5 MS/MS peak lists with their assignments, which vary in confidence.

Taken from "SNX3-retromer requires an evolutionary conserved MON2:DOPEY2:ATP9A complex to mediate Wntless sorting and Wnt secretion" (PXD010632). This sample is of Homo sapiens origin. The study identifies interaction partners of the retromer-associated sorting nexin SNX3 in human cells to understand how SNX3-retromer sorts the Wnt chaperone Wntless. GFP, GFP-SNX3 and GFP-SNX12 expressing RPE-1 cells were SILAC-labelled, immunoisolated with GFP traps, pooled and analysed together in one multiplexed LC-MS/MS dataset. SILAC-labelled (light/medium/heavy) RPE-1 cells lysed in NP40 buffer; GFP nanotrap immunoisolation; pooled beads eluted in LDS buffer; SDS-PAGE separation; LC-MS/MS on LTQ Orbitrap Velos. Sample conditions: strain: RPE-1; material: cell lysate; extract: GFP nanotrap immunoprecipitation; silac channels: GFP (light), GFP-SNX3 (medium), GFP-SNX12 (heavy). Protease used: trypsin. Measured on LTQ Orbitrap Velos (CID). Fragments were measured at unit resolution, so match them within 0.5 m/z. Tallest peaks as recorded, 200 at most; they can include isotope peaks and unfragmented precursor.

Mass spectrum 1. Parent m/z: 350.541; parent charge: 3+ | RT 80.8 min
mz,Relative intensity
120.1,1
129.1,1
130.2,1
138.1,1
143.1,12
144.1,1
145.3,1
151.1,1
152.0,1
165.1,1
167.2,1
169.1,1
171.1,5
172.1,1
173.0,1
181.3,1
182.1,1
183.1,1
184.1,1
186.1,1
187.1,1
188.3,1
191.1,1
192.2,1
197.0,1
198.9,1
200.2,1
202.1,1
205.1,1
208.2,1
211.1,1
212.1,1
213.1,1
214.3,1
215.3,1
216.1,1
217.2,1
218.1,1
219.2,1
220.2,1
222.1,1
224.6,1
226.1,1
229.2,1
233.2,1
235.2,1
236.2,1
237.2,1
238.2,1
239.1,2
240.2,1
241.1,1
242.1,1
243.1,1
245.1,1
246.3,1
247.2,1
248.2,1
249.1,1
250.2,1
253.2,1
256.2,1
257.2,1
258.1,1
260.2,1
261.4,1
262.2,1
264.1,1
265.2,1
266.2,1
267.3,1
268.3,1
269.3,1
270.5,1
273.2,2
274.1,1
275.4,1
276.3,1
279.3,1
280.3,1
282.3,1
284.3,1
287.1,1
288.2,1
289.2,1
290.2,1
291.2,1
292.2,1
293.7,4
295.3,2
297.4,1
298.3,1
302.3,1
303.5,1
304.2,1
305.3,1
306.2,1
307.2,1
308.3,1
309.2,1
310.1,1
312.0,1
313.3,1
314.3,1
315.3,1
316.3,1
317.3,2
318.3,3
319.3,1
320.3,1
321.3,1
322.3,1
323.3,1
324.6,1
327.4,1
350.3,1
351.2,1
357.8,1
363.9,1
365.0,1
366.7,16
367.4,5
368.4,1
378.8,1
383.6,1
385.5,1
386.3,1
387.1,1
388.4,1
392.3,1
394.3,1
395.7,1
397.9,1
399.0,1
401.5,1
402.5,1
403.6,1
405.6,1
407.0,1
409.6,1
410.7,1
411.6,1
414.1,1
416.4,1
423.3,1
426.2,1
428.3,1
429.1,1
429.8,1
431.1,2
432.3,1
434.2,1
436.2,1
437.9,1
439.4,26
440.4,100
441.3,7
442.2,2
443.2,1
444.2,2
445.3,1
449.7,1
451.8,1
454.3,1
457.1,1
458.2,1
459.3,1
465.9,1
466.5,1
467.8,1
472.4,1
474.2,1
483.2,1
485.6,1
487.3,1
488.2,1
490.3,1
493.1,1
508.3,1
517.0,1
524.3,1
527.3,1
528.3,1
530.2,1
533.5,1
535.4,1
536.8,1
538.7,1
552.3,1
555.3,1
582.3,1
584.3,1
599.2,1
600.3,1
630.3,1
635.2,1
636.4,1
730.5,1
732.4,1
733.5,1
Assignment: GLFPFTHVK[Label:2H(4)]
P(correct): 65%
Measured neutral mass: 1048.601 Da
Annotated peaks:
440.4  y7++
366.7  y6++
143.1  a2
171.1  b2
431.1  y7-H2O++

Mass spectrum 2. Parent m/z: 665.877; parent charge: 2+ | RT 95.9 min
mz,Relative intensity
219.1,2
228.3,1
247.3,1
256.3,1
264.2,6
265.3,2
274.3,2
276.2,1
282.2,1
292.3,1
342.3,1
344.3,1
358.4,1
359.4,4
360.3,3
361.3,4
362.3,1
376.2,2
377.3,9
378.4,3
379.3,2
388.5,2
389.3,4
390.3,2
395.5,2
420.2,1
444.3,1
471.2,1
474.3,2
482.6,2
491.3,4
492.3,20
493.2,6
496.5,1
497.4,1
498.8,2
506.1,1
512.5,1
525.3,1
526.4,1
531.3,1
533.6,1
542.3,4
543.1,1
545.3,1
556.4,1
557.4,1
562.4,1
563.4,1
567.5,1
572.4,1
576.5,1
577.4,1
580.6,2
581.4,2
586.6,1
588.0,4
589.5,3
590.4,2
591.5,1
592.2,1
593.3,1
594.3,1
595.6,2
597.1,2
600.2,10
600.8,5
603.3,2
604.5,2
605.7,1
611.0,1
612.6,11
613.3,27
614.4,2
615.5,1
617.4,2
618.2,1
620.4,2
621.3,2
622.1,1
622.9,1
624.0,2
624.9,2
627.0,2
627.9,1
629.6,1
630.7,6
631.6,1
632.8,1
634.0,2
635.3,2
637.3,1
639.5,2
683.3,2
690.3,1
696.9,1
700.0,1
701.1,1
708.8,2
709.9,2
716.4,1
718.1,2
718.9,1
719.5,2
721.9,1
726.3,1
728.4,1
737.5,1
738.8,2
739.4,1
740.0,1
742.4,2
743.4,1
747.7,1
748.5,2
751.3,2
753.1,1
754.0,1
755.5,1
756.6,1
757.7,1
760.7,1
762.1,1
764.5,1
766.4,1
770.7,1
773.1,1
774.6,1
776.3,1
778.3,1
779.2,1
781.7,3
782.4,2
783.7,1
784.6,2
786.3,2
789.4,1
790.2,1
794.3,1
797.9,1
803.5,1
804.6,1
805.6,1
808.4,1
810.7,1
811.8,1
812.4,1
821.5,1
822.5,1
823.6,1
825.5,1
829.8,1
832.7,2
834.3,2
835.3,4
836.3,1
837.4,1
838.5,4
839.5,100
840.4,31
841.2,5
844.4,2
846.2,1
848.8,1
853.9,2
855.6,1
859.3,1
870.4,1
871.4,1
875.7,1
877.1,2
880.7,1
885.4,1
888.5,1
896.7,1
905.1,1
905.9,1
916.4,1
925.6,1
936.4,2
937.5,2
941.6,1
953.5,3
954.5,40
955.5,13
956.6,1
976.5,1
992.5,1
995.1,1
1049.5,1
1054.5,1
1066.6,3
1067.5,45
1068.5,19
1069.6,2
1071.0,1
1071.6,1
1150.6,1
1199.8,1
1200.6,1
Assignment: MK[Label:2H(4)]IDPEAFITR[Label:13C(6)]
P(correct): 99%
Measured neutral mass: 1329.739 Da
Annotated peaks:
839.5  y7
1067.5  y9
954.5  y8
840.4  y7 iso1
613.3  y5
492.3  b4
1068.5  y9 iso1
955.5  y8 iso1
600.2  y10++
377.3  b3
493.2  b4 iso1
542.3  y4
589.5  b5
614.4  y5 iso1
742.4  y6
937.5  y8-NH3
743.4  y6 iso1
543.1  y4 iso1

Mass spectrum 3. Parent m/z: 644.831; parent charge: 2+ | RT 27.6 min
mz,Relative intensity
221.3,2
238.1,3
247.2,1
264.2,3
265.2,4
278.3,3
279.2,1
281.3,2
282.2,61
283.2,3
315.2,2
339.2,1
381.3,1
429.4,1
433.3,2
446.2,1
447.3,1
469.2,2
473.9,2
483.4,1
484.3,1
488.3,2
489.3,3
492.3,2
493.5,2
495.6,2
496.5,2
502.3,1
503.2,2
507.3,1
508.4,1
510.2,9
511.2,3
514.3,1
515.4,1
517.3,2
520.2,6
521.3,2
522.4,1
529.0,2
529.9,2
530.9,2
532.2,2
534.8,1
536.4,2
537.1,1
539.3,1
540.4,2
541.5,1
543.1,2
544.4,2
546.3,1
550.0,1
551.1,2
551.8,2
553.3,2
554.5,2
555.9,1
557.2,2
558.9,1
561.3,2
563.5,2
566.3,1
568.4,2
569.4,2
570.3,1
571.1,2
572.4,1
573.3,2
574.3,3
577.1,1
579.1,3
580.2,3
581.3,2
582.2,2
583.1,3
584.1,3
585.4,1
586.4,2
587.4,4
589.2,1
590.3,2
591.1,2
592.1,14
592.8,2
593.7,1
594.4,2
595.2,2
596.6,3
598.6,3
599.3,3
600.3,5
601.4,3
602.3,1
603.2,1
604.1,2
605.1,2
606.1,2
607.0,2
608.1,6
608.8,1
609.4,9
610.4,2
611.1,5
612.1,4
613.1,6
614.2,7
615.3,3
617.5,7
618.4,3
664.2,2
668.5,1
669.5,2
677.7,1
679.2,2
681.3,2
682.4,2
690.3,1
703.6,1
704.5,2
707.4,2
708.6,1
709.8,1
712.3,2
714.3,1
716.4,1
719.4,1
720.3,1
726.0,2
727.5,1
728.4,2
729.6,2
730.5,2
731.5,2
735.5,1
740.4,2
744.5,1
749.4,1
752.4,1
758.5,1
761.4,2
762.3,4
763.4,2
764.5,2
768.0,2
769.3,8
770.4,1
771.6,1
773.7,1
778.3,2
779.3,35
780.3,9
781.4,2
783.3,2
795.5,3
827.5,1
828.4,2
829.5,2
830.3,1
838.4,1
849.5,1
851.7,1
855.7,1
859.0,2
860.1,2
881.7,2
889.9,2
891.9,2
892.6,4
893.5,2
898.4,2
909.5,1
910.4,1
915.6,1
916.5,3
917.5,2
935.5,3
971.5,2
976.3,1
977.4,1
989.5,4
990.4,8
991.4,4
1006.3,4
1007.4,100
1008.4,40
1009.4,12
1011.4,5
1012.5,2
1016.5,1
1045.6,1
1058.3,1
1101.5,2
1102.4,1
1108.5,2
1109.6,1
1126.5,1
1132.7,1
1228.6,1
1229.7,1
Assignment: R[Label:13C(6)]DLEGSDIDTR[Label:13C(6)]
P(correct): 98%
Measured neutral mass: 1287.647 Da
Annotated peaks:
1007.4  b9
282.2  y2
1008.4  b9 iso1
779.3  b7
510.2  y4
780.3  b7 iso1
769.3  y7
990.4  b9-NH3
520.2  b4
1011.4  y9
762.3  b7-NH3
991.4  b9-NH3 iso1
989.5  b9-H2O
265.2  y2-NH3
264.2  y2-H2O
511.2  y4 iso1
1012.5  y9 iso1
521.3  b4 iso1
503.2  b4-NH3
712.3  y6
763.4  b7-NH3 iso1
770.4  y7 iso1

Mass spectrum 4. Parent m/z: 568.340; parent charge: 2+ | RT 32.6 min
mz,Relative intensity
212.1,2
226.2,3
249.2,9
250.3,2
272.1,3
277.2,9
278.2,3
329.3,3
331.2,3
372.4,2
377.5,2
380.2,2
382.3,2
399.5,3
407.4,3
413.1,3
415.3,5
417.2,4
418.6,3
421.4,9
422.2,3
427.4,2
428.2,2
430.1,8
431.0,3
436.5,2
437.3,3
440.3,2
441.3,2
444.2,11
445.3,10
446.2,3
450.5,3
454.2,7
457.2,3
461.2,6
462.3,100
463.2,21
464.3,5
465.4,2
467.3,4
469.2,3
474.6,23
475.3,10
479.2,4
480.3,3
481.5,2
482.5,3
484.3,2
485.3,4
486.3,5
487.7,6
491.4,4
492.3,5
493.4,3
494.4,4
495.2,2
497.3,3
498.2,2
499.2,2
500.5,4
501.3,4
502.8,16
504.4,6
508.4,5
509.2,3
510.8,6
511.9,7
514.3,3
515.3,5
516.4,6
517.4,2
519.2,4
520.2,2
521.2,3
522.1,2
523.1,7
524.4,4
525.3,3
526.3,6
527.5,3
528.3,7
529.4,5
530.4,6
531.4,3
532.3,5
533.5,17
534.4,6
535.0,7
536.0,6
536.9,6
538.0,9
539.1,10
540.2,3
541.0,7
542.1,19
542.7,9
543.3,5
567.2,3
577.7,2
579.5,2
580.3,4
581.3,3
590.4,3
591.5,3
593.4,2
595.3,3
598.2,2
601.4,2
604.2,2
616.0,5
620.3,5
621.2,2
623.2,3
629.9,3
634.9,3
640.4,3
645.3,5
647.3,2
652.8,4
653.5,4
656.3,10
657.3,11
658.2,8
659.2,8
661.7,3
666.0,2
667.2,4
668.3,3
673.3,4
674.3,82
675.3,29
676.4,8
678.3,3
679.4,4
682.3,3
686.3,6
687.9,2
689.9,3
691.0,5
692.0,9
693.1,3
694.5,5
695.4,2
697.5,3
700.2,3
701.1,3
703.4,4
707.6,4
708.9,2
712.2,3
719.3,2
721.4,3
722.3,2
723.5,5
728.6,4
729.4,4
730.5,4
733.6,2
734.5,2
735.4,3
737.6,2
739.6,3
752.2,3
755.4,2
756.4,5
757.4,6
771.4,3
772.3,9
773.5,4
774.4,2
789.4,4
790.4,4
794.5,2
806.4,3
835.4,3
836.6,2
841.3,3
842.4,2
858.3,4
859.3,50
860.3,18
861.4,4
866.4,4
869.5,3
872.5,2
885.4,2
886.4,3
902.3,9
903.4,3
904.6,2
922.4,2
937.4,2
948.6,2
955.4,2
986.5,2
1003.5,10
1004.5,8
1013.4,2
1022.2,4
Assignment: K[Label:2H(4)]TLDPDPAIR[Label:13C(6)]
P(correct): 98%
Measured neutral mass: 1134.665 Da
Annotated peaks:
462.3  y4 or b4
674.3  y6
675.3  y6 iso1
444.2  b4-H2O or y4-H2O
657.3  b6-NH3 or y6-NH3
1003.5  y9
656.3  b6-H2O or y6-H2O
772.3  y7-NH3
277.2  y2-NH3
1004.5  y9 iso1
789.4  y7
773.5  y7-NH3 iso1

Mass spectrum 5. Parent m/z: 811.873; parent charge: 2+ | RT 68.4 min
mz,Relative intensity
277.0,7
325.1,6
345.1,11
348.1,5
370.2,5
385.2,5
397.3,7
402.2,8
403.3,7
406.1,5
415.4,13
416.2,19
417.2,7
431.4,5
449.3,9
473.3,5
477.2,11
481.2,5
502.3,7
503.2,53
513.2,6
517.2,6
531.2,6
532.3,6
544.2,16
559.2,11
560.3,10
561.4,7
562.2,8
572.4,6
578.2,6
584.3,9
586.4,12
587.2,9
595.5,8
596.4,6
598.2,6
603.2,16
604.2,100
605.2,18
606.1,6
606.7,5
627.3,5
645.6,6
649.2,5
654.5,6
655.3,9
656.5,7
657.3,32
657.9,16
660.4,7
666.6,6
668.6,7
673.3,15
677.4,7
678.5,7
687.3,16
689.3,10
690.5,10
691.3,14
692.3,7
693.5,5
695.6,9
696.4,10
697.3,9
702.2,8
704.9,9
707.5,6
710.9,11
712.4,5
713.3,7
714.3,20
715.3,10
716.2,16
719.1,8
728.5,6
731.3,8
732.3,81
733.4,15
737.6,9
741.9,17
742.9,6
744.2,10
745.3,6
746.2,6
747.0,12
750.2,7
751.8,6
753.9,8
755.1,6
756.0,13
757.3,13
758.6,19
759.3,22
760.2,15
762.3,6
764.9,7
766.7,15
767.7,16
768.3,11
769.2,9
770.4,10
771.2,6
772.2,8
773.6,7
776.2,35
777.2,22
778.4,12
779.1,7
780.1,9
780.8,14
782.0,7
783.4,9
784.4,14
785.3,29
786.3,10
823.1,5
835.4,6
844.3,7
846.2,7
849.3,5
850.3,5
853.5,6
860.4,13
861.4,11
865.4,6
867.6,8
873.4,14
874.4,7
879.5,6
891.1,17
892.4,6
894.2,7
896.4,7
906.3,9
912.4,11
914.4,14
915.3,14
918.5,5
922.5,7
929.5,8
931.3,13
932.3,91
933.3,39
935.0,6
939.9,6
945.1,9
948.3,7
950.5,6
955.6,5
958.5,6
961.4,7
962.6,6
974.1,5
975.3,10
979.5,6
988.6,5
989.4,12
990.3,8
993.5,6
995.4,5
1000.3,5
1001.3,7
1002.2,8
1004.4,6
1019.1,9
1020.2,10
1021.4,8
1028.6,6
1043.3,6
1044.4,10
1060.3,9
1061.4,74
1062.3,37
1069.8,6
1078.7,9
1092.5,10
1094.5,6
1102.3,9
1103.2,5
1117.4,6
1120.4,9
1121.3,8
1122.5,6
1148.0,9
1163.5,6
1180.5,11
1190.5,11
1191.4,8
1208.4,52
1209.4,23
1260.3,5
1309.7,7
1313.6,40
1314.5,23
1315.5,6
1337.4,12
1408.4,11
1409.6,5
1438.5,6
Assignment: LTAEFEEAQTSAC[Carbamidomethyl]R[Label:13C(6)15N(4)]
P(correct): 99%
Measured neutral mass: 1621.731 Da
Annotated peaks:
604.2  y5
932.3  y8
732.3  y6
1061.4  y9
503.2  y4
1208.4  y10
933.3  y8 iso1
1062.3  y9 iso1
785.3  y7-H2O
1209.4  y10 iso1
416.2  y3
605.2  y5 iso1
544.2  b5-H2O
733.4  y6 iso1
673.3  b6-H2O
691.3  b6
914.4  y8-H2O
873.4  b8-H2O
1337.4  y11
345.1  y2
1408.4  y12
786.3  y7-H2O iso1
1044.4  y9-NH3
1120.4  b10
704.9  y12++
402.2  y7++
562.2  b5
692.3  b6 iso1
417.2  y3 iso1
874.4  b8-H2O iso1
1438.5  b13
1409.6  y12 iso1